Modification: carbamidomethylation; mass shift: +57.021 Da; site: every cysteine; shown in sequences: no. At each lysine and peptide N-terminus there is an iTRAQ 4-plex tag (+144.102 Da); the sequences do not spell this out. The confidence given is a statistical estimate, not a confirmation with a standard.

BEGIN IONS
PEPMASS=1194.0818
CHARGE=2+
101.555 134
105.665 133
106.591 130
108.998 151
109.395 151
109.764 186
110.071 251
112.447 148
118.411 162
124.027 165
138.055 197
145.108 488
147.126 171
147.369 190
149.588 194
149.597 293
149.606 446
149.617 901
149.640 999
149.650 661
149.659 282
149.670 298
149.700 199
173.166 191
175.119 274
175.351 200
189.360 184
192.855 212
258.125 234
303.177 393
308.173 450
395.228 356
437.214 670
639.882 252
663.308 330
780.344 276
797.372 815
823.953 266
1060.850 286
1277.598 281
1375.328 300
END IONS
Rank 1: YEPETNQWTLIAPMHEQR
How sure: 0.90
Formula: C103[13C]3H159N28[15N]O32S | Monoisotopic mass: 2386.1498 Da | Precursor mass error: -0.3 ppm | Organism: Mus musculus | Residues the ladder does not order: P3-E4, T5-A12, P13-E16
Interpreted peaks: 175.119 = y1 | 303.177 = y2 | 797.372 = y6 | 308.173 = b1 | 437.214 = b2 | 663.308 = b4 | 780.344 = y6-NH3 | 110.071 = imm H | 145.108 = tag ion

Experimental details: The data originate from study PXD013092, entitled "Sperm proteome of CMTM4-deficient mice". Species of origin: Mus musculus. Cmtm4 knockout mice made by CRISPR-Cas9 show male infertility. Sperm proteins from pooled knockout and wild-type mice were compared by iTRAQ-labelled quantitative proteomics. The sample: material: sperm; itraq mix: Cmtm4 knockout and wild type. The proteins had been digested by trypsin. The mass spectrometer was Q Exactive.